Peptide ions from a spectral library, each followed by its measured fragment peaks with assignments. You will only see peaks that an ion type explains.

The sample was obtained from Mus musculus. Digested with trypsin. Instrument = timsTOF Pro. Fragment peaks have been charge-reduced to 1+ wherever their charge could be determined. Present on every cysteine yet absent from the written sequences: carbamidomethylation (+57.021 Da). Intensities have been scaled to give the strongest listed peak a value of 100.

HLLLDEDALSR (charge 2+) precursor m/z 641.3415
```
446.267 = 18 y4
477.312 = 18 b4
690.339 = 34 y6
805.368 = 57 y7
901.434 = 13 y8-NH3
918.443 = 19 y8
1031.543 = 100 y9
1144.626 = 36 y10
```
Certainty: 99%

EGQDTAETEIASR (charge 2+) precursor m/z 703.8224
```
297.116 = 29 b3-H2O
333.182 = 23 y3
430.156 = 11 b4
446.276 = 10 y4
513.190 = 11 b5-H2O
531.205 = 8 b5
575.309 = 30 y5
584.231 = 16 b6-H2O
630.295 = 7 y12-H2O++
676.362 = 56 y6
713.272 = 13 b7-H2O
787.394 = 20 y7-H2O
805.403 = 100 y7
858.434 = 16 y8-H2O
876.442 = 83 y8
977.497 = 17 y9
1092.524 = 48 y10
```
Certainty: 99%

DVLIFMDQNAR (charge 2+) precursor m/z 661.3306
```
328.182 = 22 b3
603.280 = 18 y5
652.806 = 15 parent-NH3++
734.321 = 34 y6
881.396 = 100 y7
994.470 = 65 y8
1107.552 = 28 y9
```
Certainty: 99%

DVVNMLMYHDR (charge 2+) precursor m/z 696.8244
```
314.166 = 13 b3
427.206 = 11 y3
541.239 = 8 b5-H2O
655.319 = 9 b6-NH3
672.341 = 17 b6
688.309 = 15 parent-NH3++
704.285 = 13 y5-NH3
721.306 = 65 y5
834.395 = 100 y6
965.432 = 46 y7
1079.480 = 69 y8
1161.517 = 11 y9-NH3
1178.537 = 60 y9
```
Certainty: 99%

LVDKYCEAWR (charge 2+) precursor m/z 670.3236
```
344.171 = 5 y2-NH3
432.234 = 5 y3
555.742 = 6 y8-NH3++
561.267 = 3 y4
613.788 = 13 y9++
619.339 = 4 b5
704.277 = 4 y5-NH3
721.302 = 92 y5
779.370 = 9 b6
884.368 = 100 y6
979.451 = 5 b8
1012.458 = 39 y7
1127.495 = 44 y8
1226.575 = 2 y9
1339.645 = 75 parent
```
Certainty: 99%